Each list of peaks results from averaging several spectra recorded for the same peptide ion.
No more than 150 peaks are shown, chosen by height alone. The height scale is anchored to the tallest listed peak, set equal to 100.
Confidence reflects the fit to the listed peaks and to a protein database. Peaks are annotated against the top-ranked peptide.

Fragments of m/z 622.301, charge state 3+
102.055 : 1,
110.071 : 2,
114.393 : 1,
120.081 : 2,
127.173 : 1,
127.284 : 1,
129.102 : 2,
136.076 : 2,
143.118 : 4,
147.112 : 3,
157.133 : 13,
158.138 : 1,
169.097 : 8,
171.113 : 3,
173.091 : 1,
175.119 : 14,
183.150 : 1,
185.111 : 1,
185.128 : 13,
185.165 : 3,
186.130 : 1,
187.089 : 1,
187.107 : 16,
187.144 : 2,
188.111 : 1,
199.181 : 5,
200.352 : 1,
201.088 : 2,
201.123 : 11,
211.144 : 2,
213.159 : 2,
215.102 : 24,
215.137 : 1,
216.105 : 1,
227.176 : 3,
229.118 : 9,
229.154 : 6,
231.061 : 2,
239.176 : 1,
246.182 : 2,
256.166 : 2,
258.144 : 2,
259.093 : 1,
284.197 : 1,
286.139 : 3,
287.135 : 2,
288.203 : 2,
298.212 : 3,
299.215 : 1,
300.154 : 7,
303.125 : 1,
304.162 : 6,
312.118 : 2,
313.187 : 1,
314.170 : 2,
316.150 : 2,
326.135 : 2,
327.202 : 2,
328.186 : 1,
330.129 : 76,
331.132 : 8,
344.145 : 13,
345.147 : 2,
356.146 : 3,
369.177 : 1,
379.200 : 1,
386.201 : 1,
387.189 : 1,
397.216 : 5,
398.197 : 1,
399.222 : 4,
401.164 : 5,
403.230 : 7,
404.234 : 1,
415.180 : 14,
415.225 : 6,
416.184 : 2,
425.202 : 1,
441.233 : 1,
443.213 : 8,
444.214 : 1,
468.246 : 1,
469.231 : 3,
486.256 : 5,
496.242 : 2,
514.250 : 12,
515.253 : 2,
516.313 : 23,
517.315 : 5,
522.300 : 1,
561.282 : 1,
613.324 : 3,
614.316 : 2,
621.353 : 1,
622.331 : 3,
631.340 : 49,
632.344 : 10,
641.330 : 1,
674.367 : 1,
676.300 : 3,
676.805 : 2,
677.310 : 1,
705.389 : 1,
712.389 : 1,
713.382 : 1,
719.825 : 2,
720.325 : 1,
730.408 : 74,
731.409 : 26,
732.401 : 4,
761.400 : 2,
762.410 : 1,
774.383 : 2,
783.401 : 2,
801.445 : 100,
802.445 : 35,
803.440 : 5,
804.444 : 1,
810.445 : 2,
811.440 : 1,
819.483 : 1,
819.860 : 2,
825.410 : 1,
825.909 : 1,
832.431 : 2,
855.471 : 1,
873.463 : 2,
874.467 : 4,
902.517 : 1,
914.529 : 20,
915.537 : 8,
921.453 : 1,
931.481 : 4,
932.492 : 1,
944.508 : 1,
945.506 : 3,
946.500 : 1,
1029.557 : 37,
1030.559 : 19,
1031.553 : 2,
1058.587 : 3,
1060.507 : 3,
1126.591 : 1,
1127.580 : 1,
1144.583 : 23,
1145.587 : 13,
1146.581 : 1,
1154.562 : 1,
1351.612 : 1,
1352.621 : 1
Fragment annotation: 175.119: y1 +R, 522.300: y4 +LAY, 774.383: y6 +HD, 921.453: y7 +F, 1351.612: y11, 676.300: y11 2+, 719.825: y12 2+ +S, 819.860: y14 2+ +AE, 227.176: b2 +IL, 298.212: b3 +A, 199.181: a2, 102.055: E immonium, 110.071: H immonium, 120.081: F immonium, 136.076: Y immonium, 676.805: y11 2+ M+1, 677.310: y11 2+ M+2, 720.325: y12 2+ M+1, 1352.621: y11 M+1
Putative peptide: ILAESPSMDFHDLAYR
Certainty: 0.90
Other possibilities: none
Mods: none; Chemical formula: C83H125N21O26S; Monoisotopic mass: 1863.8825 Da; Intensity explained: 5%

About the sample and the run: Derived from Escherichia coli. MS2 fragmentation method: HCD.